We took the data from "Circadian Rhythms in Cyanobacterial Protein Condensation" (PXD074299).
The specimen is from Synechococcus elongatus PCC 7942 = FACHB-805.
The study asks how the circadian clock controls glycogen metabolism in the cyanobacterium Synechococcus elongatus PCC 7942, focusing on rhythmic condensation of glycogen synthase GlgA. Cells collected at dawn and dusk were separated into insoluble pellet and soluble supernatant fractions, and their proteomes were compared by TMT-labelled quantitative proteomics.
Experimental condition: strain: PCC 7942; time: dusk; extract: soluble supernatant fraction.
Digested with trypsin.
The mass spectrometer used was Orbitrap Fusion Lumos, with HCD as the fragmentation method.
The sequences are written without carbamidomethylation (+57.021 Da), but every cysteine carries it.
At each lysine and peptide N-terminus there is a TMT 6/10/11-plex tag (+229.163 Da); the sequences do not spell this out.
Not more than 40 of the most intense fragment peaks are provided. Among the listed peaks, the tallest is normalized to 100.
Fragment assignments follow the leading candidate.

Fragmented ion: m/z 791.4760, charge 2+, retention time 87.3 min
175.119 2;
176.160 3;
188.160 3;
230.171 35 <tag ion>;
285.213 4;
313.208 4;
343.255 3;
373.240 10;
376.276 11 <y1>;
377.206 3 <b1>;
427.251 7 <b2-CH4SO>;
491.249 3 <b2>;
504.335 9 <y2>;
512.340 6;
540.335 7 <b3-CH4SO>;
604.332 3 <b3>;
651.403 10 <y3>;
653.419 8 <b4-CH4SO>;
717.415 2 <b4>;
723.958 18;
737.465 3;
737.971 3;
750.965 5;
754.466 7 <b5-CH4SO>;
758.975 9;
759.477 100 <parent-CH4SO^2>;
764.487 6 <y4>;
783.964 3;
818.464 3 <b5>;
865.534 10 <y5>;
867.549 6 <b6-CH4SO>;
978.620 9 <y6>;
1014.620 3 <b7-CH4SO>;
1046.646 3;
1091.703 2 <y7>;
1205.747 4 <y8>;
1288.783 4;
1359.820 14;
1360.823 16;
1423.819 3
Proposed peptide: M[Oxidation]NILTLFQK (0.99)
Mods: oxidation on M1
Theoretical neutral mass: 1580.9366 Da
Matched intensity: 68%
Backbone bonds with an ion: 8 of 8
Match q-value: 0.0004
Observed mass: 1580.937 Da